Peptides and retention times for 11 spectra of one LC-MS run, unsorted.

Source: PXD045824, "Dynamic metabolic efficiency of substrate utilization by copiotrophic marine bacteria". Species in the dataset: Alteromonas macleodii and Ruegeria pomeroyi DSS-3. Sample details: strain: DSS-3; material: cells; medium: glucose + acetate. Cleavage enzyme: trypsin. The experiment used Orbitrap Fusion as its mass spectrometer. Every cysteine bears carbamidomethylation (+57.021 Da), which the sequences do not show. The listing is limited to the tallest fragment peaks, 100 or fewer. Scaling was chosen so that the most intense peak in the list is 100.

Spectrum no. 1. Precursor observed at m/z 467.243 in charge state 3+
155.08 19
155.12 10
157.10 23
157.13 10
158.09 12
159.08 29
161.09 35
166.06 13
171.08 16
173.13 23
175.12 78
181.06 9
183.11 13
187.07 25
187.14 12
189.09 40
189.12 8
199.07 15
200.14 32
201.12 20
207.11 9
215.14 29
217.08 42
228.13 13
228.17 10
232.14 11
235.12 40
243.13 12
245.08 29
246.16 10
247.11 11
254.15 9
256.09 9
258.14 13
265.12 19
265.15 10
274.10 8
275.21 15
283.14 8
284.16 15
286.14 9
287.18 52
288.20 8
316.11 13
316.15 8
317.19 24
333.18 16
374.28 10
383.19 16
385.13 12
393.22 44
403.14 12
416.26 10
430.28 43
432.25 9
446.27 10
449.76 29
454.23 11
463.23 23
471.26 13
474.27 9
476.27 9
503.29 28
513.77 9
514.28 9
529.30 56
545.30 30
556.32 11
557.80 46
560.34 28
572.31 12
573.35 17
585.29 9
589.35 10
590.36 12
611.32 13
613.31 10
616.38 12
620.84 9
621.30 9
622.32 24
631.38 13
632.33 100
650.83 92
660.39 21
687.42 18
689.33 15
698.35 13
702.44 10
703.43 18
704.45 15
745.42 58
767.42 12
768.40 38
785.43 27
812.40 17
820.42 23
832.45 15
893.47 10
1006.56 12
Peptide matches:
* VGESEIPDERLR (prob. 99%)
Explained peaks: 157.10 = b2, 158.09 = y1-NH3, 175.12 = y1, 258.14 = a3, 286.14 = b3, 287.18 = y4^2+, 288.20 = y2, 393.22 = y6^2+, 403.14 = internal GESE, 449.76 = y7^2+, 514.28 = y8^2+, 556.32 = y4-NH3, 557.80 = y9^2+, 573.35 = y4, 613.31 = b11^2+, 622.32 = y10^2+, 650.83 = y11^2+, 767.42 = y6-H2O, 768.40 = y6-NH3, 785.43 = y6
Another precursor seems to contribute: DEALSGLAR (2+, m/z 466.25): 245.08 = b2, 246.16 = y2, 316.11 = b3, 416.26 = y4, 503.29 = y5, 616.38 = y6, 687.42 = y7
RT: 57.5 min

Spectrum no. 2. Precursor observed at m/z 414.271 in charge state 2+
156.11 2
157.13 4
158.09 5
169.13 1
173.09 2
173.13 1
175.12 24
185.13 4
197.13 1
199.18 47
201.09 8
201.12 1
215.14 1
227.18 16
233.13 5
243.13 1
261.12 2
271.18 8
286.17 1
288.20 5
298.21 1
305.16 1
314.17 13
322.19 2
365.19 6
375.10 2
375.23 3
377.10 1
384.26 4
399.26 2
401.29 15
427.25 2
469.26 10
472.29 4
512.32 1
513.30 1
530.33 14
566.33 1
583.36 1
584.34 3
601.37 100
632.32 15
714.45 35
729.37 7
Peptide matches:
* ILAELLR (prob. 99%)
Explained peaks: 157.13 = internal LA-CO, 158.09 = y1-NH3, 173.09 = internal AE-CO, 175.12 = y1, 185.13 = internal LA, 199.18 = a2, 201.09 = internal AE, 215.14 = internal EL-CO, 227.18 = b2, 243.13 = internal EL, 271.18 = y2-NH3, 288.20 = y2, 298.21 = b3, 314.17 = internal LAE, 384.26 = y3-NH3, 399.26 = a4, 401.29 = y3, 427.25 = b4, 512.32 = y4-H2O, 513.30 = y4-NH3, 530.33 = y4, 583.36 = y5-H2O, 584.34 = y5-NH3, 601.37 = y5, 714.45 = y6
RT: 84.7 min

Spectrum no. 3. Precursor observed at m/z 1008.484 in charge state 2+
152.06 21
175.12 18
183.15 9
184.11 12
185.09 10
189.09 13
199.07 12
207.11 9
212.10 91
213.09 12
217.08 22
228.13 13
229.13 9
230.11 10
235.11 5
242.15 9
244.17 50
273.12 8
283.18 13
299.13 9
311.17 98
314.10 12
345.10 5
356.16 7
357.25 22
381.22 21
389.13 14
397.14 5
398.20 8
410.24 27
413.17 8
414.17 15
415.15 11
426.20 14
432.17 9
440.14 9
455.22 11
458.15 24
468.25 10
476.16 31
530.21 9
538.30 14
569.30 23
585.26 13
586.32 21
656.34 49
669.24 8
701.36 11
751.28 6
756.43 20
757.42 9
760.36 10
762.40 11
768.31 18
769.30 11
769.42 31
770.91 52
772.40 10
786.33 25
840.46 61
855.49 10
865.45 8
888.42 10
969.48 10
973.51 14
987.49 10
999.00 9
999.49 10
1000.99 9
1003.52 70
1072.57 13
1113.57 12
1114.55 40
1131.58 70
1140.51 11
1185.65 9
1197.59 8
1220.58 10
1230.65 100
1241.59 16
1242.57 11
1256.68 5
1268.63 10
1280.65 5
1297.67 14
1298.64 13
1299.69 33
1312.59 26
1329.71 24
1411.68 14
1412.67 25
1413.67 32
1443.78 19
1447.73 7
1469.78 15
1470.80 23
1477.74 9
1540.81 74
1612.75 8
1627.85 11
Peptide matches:
* DTDGSPNVVQYALSTSHPK (prob. 99%)
Explained peaks: 184.11 = internal PN-CO, 185.09 = internal SP, 189.09 = a2, 199.07 = b2-H2O, 207.11 = internal YA-CO, 212.10 = internal PN, 217.08 = b2, 228.13 = internal VQ, 235.11 = internal YA, 244.17 = y2, 299.13 = internal SPN, 311.17 = internal PNV, 314.10 = b3-H2O, 356.16 = internal GSPN, 381.22 = y3, 389.13 = b4, 398.20 = internal SPNV, 410.24 = internal PNVV, 413.17 = internal STSH, 458.15 = b5-H2O, 468.25 = y4, 476.16 = b5, 538.30 = internal PNVVQ, 569.30 = y5, 656.34 = y6, 669.24 = b7-H2O, 701.36 = internal PNVVQY, 762.40 = y14-NH3^2+, 768.31 = b8-H2O, 769.30 = b8-NH3, 769.42 = y7, 770.91 = y14^2+, 786.33 = b8, 840.46 = y8, 999.49 = p-H2O^2+, 1003.52 = y9, 1113.57 = y10-H2O, 1114.55 = y10-NH3, 1131.58 = y10, 1230.65 = y11, 1329.71 = y12, 1540.81 = y14, 1627.85 = y15
RT: 87.4 min

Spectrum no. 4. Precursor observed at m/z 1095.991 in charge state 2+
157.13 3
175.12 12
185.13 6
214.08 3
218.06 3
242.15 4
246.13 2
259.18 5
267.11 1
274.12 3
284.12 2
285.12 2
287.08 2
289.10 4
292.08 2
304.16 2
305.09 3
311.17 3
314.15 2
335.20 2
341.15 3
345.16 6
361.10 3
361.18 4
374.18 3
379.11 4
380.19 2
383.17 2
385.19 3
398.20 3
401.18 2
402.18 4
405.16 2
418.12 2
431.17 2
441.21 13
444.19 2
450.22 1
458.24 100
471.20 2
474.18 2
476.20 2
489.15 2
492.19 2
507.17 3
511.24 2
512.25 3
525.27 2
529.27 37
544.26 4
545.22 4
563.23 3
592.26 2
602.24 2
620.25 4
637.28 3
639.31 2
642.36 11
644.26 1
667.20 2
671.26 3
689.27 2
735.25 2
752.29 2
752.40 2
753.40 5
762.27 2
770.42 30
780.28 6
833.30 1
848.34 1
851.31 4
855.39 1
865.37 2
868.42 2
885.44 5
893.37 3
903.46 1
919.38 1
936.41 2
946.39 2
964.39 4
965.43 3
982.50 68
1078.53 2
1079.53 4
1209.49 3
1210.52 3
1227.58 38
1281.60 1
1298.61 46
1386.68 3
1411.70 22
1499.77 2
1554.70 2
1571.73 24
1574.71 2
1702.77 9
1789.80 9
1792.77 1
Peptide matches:
* LAGCSMCLAMNPDQLAPGER (prob. 99%)
Explained peaks: 157.13 = a2, 175.12 = y1, 185.13 = b2, 218.06 = internal GC, 242.15 = b3, 246.13 = internal CL-CO, 274.12 = internal CL, 284.12 = internal PGE, 287.08 = internal GCS-H2O, 289.10 = internal AGC, 292.08 = internal MC, 304.16 = y2, 305.09 = internal GCS, 341.15 = internal PDQ, 345.16 = internal CLA, 361.10 = internal CSM-H2O, 361.18 = y3, 374.18 = a4, 379.11 = internal CSM, 402.18 = b4, 405.16 = internal MCL, 441.21 = y4-NH3, 458.24 = y4, 471.20 = b5-H2O, 476.20 = internal MCLA, 492.19 = internal SMCL, 512.25 = y5-NH3, 525.27 = internal PDQLA, 529.27 = y5, 592.26 = a6, 602.24 = b6-H2O, 620.25 = b6, 642.36 = y6, 752.29 = a7, 752.40 = y7-H2O, 762.27 = b7-H2O, 770.42 = y7, 780.28 = b7, 868.42 = y8-NH3, 885.44 = y8, 893.37 = b8, 946.39 = b9-H2O, 982.50 = y9, 1078.53 = y10-H2O, 1209.49 = b11, 1227.58 = y11, 1298.61 = y12, 1411.70 = y13, 1554.70 = y14-NH3, 1571.73 = y14, 1702.77 = y15, 1789.80 = y16
RT: 94.5 min

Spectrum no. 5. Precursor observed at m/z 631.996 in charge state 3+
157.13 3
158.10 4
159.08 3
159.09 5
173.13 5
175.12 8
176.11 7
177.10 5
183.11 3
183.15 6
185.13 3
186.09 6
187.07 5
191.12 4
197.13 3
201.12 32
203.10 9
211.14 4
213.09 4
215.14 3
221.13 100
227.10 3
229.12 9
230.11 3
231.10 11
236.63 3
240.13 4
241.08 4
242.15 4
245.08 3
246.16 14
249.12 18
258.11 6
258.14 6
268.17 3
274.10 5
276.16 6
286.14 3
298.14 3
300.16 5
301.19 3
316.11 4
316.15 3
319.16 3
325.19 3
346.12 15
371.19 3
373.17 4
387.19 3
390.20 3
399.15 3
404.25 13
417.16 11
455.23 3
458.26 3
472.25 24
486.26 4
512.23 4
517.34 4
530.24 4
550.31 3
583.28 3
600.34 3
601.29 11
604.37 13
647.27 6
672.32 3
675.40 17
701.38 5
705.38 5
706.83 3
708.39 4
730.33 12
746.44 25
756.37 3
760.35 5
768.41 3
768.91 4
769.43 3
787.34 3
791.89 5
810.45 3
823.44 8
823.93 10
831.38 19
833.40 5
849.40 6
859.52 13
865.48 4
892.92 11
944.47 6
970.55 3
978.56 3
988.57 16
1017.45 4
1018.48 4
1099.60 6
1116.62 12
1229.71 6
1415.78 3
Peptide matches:
* TFTEDALQELAASIKEK (prob. 99%)
Explained peaks: 221.13 = a2, 230.11 = internal AAS, 249.12 = b2, 258.14 = y2-H2O, 276.16 = y2, 300.16 = internal DAL, 316.11 = internal EDA, 346.12 = internal TED, 371.19 = internal LQE, 404.25 = y3, 417.16 = internal TEDA, 458.26 = internal SIKE, 517.34 = y4, 550.31 = y10-NH3^2+, 604.37 = y5, 647.27 = b6-H2O, 675.40 = y6, 708.39 = y13^2+, 746.44 = y7, 760.35 = b7-H2O, 823.44 = y15^2+, 823.93 = y15^2+ M+1, 859.52 = y8, 970.55 = y9-H2O, 988.57 = y9, 1017.45 = b9-H2O, 1099.60 = y10-NH3, 1116.62 = y10, 1229.71 = y11, 1415.78 = y13
RT: 120.4 min

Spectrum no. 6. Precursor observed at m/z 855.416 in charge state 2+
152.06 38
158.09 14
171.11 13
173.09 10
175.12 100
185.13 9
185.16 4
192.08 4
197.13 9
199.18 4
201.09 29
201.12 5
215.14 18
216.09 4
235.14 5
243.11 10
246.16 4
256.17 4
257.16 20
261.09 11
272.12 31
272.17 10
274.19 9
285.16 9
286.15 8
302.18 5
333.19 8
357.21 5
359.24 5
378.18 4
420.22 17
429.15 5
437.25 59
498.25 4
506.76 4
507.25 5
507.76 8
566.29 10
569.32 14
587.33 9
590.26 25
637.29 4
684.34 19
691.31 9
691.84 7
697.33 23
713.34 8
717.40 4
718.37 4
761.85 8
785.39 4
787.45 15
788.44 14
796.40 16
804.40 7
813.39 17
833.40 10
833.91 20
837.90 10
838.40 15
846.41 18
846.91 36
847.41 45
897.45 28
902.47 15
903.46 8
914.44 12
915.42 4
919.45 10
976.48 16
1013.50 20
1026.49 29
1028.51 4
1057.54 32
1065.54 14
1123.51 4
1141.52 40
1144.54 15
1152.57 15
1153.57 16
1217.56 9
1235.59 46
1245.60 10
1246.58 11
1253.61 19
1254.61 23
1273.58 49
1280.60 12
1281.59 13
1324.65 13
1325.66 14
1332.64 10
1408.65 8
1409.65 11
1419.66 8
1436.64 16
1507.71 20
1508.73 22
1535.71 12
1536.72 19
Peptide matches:
* GLNQRDETVMEYVR (prob. 99%)
Explained peaks: 158.09 = y1-NH3, 171.11 = b2, 175.12 = y1, 201.12 = internal TV, 243.11 = internal NQ, 257.16 = a3, 261.09 = internal ME, 274.19 = y2, 285.16 = b3, 420.22 = y3-NH3, 437.25 = y3, 498.25 = b9-H2O^2+, 507.25 = b9^2+, 566.29 = y4, 569.32 = b5, 637.29 = b11^2+, 684.34 = b6, 697.33 = y5, 713.34 = y11^2+, 761.85 = y12-NH3^2+, 785.39 = a7, 796.40 = y6, 813.39 = b7, 846.41 = p-H2O^2+, 846.91 = p-NH3^2+, 847.41 = p-NH3^2+ M+1, 897.45 = y7, 914.44 = b8, 1013.50 = b9, 1026.49 = y8, 1123.51 = y9-H2O, 1141.52 = y9, 1144.54 = b10, 1273.58 = b11, 1280.60 = y10-NH3, 1281.59 = y10-NH3 M+1, 1408.65 = y11-NH3, 1409.65 = y11-NH3 M+1, 1436.64 = b12, 1507.71 = a13, 1535.71 = b13, 1536.72 = b13 M+1
Another precursor seems to contribute: AEALATSYDASQAALAR (2+, m/z 854.93): 201.09 = b2, 246.16 = y2, 272.12 = b3, 359.24 = y3, 902.47 = y9, 1152.57 = y11, 1253.61 = y12, 1324.65 = y13
RT: 75.1 min

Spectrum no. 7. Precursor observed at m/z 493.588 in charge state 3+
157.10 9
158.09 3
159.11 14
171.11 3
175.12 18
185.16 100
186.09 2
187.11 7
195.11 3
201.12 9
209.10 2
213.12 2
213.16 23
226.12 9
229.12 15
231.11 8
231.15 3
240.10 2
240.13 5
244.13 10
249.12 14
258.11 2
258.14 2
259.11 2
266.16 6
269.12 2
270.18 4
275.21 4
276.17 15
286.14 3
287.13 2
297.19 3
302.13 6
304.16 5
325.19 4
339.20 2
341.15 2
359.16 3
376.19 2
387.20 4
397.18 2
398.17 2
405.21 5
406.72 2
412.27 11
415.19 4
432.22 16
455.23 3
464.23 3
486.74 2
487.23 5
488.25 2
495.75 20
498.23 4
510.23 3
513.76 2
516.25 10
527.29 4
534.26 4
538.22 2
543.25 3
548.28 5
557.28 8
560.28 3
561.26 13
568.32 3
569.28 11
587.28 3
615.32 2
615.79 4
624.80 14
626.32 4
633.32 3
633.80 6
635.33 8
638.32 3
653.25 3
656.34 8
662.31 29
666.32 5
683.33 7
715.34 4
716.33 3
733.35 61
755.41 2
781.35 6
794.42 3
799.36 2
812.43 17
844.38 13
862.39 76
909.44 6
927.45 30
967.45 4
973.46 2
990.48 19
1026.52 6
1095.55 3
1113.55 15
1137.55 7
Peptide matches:
* IVEFKEATEQER (prob. 99%)
Explained peaks: 158.09 = y1-NH3, 175.12 = y1, 185.16 = a2, 201.12 = internal VE-CO, 213.16 = b2, 229.12 = internal VE, 240.10 = internal EQ-H2O, 240.13 = internal KE-H2O, 258.11 = internal EQ, 258.14 = internal KE, 276.17 = internal FK, 287.13 = y2-NH3, 302.13 = internal EAT, 304.16 = y2, 341.15 = internal TEQ-H2O, 359.16 = internal TEQ, 376.19 = internal VEF, 387.20 = internal EFK-H2O, 405.21 = internal EFK, 415.19 = y3-NH3, 432.22 = y3, 486.74 = y8-H2O^2+, 487.23 = y8-NH3^2+, 495.75 = y8^2+, 534.26 = internal EFKE, 543.25 = y4-H2O, 560.28 = y9-H2O^2+, 561.26 = y4, 569.28 = y9^2+, 624.80 = y10-H2O^2+, 633.80 = y10^2+, 662.31 = y5, 683.33 = y11^2+, 715.34 = y6-H2O, 733.35 = y6, 844.38 = y7-H2O, 862.39 = y7, 973.46 = y8-NH3, 990.48 = y8, 1137.55 = y9
RT: 52.7 min

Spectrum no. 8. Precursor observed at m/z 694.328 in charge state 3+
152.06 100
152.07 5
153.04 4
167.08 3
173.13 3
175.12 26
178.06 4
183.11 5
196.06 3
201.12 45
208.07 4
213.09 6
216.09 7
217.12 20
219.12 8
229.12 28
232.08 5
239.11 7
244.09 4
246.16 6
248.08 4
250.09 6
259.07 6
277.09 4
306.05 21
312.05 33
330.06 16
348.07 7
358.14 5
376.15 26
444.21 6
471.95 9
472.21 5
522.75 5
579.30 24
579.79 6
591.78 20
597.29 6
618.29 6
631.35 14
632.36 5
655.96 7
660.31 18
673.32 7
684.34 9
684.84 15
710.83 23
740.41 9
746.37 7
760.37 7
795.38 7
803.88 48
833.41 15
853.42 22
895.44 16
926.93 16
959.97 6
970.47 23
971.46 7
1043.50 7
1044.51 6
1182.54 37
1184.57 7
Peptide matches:
* VEM[Oxidation]VSVTHPDHSDAEQKR (prob. 99%)
Explained peaks: 175.12 = y1, 201.12 = a2, 213.09 = internal PD, 229.12 = b2, 239.11 = internal TH, 259.07 = internal EM[Oxidation]-H2O, 277.09 = internal EM[Oxidation], 358.14 = b3-H2O, 376.15 = b3, 591.78 = y10^2+, 631.35 = y5, 660.31 = y11^2+, 710.83 = y12^2+, 746.37 = y6, 760.37 = y13^2+, 795.38 = y14-NH3^2+, 803.88 = y14^2+, 833.41 = y7, 853.42 = y15^2+, 926.93 = y16^2+, 970.47 = y8, 1182.54 = y10, 1184.57 = b11-CH4SO
RT: 35.6 min

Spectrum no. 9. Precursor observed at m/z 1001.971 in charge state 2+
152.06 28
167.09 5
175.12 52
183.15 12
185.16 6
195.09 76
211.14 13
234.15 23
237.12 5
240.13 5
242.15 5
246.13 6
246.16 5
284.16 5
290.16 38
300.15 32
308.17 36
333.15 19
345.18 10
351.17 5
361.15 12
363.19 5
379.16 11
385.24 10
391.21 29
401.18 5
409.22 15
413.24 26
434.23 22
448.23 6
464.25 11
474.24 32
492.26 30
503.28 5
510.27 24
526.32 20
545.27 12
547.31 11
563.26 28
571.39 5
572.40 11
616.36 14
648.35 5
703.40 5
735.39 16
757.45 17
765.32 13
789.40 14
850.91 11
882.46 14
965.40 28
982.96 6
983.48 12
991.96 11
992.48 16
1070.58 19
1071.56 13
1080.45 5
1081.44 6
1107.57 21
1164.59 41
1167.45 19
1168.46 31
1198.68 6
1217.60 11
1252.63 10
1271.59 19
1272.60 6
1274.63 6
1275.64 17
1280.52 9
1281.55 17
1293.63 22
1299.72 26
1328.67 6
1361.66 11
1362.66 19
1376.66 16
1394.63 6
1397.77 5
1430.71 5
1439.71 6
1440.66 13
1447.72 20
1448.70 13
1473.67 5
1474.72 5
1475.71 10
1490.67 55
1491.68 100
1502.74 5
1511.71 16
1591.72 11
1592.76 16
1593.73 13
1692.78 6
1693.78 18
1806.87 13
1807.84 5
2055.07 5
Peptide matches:
* GGTYLAM[Oxidation]EGPQFSTLAESK (prob. 99%)
Explained peaks: 234.15 = y2, 345.18 = y3-H2O, 351.17 = a4, 361.15 = b4-H2O, 363.19 = y3, 379.16 = b4, 434.23 = y4, 545.27 = b6-H2O, 547.31 = y5, 735.39 = y7, 882.46 = y8, 1107.57 = y10, 1164.59 = y11, 1293.63 = y12, 1376.66 = y13-CH4SO, 1440.66 = y13, 1511.71 = y14
Another precursor seems to contribute: HGLTTPLLSDAESDVCER (2+, m/z 1000.47): 175.12 = y1, 195.09 = b2, 308.17 = b3, 409.22 = b4, 510.27 = b5, 563.26 = y4, 765.32 = y6, 965.40 = y8, 1167.45 = y10, 1490.67 = y13, 1591.72 = y14, 1692.78 = y15
RT: 87.8 min

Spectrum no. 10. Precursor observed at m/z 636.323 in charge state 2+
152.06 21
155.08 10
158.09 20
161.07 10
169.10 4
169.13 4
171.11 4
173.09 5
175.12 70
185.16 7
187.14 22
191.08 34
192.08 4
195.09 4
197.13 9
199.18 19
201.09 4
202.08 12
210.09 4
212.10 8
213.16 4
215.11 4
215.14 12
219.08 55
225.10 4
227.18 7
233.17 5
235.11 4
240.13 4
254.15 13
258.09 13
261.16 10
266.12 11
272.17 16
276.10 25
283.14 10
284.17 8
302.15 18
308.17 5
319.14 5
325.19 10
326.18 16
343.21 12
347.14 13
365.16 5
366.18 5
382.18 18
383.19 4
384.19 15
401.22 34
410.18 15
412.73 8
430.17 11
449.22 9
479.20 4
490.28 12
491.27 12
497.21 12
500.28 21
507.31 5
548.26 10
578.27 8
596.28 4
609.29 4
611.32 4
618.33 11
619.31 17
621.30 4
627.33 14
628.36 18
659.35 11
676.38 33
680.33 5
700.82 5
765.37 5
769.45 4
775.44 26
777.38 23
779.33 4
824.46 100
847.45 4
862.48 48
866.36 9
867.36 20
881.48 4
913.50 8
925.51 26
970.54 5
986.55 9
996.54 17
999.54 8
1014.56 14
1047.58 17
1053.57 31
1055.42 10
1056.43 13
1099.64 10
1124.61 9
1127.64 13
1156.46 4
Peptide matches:
* M[Oxidation]AGATPVQVPER (prob. 99%)
Explained peaks: 155.08 = b2-CH4SO, 158.09 = y1-NH3, 175.12 = y1, 191.08 = a2, 212.10 = b3-CH4SO, 219.08 = b2, 258.09 = b3-H2O, 276.10 = b3, 283.14 = b4-CH4SO, 319.14 = a4, 325.19 = internal PVQ, 347.14 = b4, 384.19 = y3-NH3, 401.22 = y3, 412.73 = y7^2+, 430.17 = b5-H2O, 500.28 = y4, 824.46 = y7, 925.51 = y8, 996.54 = y9, 1053.57 = y10, 1124.61 = y11
Another precursor seems to contribute: SGGAHSVSVFPAR (2+, m/z 636.33): 202.08 = b3, 343.21 = y3, 410.18 = b5, 490.28 = y4, 497.21 = b6, 596.28 = b7, 676.38 = y6, 775.44 = y7, 862.48 = y8, 999.54 = y9
RT: 50.2 min

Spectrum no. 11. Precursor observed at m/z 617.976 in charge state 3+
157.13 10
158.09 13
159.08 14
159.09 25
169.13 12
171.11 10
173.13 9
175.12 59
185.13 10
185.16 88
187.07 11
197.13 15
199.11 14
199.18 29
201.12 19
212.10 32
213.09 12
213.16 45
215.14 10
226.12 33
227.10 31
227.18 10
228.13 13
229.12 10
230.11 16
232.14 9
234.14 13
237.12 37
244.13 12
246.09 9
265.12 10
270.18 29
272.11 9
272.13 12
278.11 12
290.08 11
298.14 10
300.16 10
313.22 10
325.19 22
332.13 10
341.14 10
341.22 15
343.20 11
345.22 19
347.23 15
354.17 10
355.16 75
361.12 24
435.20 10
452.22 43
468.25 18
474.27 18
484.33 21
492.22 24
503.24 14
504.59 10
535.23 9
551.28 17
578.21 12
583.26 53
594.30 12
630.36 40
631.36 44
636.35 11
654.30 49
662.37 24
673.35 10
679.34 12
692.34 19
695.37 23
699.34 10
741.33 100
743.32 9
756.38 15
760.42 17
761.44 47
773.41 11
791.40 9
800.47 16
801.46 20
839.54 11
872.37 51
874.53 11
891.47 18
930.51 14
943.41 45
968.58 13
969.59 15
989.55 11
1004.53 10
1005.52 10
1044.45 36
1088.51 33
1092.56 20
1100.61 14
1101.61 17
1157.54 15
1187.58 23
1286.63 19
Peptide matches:
* LVGAPEQLTAMSAMYNR (prob. 99%)
Explained peaks: 158.09 = y1-NH3, 175.12 = y1, 185.16 = a2, 213.16 = b2, 226.12 = internal GAP, 228.13 = internal VGA, 270.18 = b3, 272.13 = y2-NH3, 298.14 = internal APE, 313.22 = a4, 325.19 = internal VGAP, 341.22 = b4, 343.20 = internal QLT, 355.16 = internal PEQ, 435.20 = y3-NH3, 452.22 = y3, 468.25 = internal PEQL, 583.26 = y4, 654.30 = y5, 695.37 = b7, 741.33 = y6, 872.37 = y7, 943.41 = y8, 1044.45 = y9, 1157.54 = y10
RT: 100.7 min